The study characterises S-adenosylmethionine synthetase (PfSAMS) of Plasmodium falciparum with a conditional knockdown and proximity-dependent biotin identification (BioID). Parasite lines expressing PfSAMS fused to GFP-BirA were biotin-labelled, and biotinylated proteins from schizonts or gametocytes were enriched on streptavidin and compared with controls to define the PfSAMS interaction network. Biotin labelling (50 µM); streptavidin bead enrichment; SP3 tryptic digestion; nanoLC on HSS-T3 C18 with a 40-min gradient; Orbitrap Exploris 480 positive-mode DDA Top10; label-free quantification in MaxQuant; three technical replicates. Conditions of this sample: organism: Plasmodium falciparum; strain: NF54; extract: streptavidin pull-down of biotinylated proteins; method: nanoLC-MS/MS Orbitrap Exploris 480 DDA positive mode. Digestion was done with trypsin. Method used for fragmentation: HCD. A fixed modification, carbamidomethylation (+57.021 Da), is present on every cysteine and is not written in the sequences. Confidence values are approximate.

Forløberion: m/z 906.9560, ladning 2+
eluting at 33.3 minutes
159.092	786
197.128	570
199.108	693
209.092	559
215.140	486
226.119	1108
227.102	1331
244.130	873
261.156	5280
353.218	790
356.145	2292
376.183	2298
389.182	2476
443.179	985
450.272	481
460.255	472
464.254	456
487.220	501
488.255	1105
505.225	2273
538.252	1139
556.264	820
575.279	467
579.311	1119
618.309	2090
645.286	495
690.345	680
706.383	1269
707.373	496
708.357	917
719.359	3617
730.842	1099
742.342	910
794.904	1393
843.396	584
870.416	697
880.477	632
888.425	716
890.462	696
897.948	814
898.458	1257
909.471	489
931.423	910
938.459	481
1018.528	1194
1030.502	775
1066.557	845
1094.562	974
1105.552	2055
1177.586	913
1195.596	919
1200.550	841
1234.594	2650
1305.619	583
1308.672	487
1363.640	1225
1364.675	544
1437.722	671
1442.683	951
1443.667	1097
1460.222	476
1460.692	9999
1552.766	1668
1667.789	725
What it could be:
1. [-17.0265]-QIKPEESIWTLEDNK (prob. 0.99)
Mods: cyclisation to pyroglutamate on the N-terminus; Chemical formula: C81H125N19O28; Monoisotopic mass: 1811.8941 Da; Precursor error: +1.8 ppm; Cleavages seen: 11 of 14; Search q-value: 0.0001; Observed mass: 1811.897 Da
Fragment annotation: W immonium = 159.092 | a2 = 197.128 | internal PE-CO = 199.108 | internal PE-H2O = 209.092 | internal TL = 215.140 | internal PE = 227.102 | y2-NH3 = 244.130 | y2 = 261.156 | b3 = 353.218 | internal PEE = 356.145 | y3 = 376.183 | internal PEES = 443.179 | b4 = 450.272 | y4-H2O = 487.220 | y4 = 505.225 | internal PEESI = 556.264 | b5 = 579.311 | y5 = 618.309 | b6-H2O = 690.345 | b6 = 708.357 | y6 = 719.359 | y12(2+) = 730.842 | internal PEESIW = 742.342 | y13(2+) = 794.904 | b8-H2O = 890.462 | parent-H2O(2+) = 897.948 | y8 = 1018.528 | a9 = 1066.557 | b9 = 1094.562 | y9 = 1105.552 | b10-H2O = 1177.586 | b10 = 1195.596 | y10 = 1234.594 | b11 = 1308.672 | y11 = 1363.640 | b12 = 1437.722 | y12-H2O = 1442.683 | y12-NH3 = 1443.667 | y12 = 1460.692 | b13 = 1552.766